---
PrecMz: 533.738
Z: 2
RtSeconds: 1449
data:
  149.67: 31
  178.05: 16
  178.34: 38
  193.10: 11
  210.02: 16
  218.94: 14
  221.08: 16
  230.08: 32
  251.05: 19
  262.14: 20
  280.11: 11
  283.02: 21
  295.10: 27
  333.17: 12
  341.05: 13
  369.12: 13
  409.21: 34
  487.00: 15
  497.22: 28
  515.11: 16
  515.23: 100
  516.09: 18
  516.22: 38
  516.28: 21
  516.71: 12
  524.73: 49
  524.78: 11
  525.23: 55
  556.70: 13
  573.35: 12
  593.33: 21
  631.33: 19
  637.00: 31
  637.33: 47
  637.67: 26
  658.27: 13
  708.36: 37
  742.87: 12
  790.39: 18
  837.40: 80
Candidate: NDEDALFDK
Conf.: 99%
Runners-up: none close
Elemental formula: C45H67N11O19; Calculated mass: 1065.4615 Da; Explained intensity: 33%; Backbone bonds with an ion: 5 of 8; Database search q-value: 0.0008; Order not shown by the fragments: N1-D2, A5-L6, D8-K9
Matched peaks: 262.14 -> y(2); 409.21 -> y(3); 593.33 -> y(5); 708.36 -> y(6); 837.40 -> y(7); 230.08 -> b(2); 658.27 -> b(6); 524.73 -> precursor-H2O 2+; 525.23 -> precursor-NH3 2+

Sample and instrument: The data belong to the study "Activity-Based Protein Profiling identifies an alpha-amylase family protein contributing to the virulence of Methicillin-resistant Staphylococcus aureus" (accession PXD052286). Origin (species): Staphylococcus aureus. The sample: strain: USA300 JE2; material: cells; medium: tryptic soy agar with 100 mM MgCl2; time: 24 h growth; extract: streptavidin enrichment of probe-labelled proteins. The digesting enzyme was trypsin. Acquired on LTQ Orbitrap with CID.